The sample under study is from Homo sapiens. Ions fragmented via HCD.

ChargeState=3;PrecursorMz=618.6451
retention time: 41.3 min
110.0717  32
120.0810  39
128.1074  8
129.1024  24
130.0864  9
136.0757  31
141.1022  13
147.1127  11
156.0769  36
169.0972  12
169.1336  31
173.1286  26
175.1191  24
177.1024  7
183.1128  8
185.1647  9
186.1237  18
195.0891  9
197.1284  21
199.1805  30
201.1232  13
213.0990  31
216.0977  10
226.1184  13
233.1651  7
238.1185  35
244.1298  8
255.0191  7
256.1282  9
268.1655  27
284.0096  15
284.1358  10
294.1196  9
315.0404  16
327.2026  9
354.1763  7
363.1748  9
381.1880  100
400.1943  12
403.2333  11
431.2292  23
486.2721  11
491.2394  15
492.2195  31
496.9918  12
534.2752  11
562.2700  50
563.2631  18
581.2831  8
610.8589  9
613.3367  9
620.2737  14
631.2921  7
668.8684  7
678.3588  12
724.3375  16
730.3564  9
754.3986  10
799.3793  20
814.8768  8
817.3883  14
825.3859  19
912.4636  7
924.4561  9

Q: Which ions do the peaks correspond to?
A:
- 156.0769: y(1)
- 213.0990: y(2)
- 284.1358: y(3)
- 381.1880: y(4)
- 724.3375: y(7)
- 825.3859: y(8)
- 924.4561: y(9)
- 197.1284: b(2)
- 268.1655: b(3)
- 431.2292: b(4)
- 562.2700: b(5)
- 730.3564: b(7)
- 817.3883: b(8)
- 195.0891: y(2)-H2O
- 363.1748: y(4)-H2O
- 492.2195: y(5)-NH3
- 620.2737: y(6)-NH3
- 799.3793: b(8)-H2O
- 912.4636: b(9)-H2O
- 169.1336: a(2)
- 403.2333: a(4)
- 534.2752: a(5)
- 141.1022: internal PA-CO
- 169.0972: internal PA
- 173.1286: internal SI-CO
- 183.1128: internal SI-H2O
- 201.1232: internal SI
- 216.0977: internal SQ
- 226.1184: internal QP
- 238.1185: internal PAS-H2O
- 256.1282: internal PAS
- 354.1763: internal QQP
- 110.0717: imm(H)
- 136.0757: imm(Y)

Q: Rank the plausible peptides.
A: {"PVAYMPASIVTSQQPAGH": 0.99}

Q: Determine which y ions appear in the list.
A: y1, y2, y3, y4, y7, y8 and y9.

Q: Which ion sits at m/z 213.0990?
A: The peak at m/z 213.0990 is assigned to y(2), which represents the last 2 residues (GH), charge 1+.

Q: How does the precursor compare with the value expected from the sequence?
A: A theoretical m/z of 618.6453 puts the error at -0.4 ppm.

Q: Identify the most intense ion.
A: The peak at m/z 381.1880 is y(4): the last 4 residues (PAGH), charge 1+.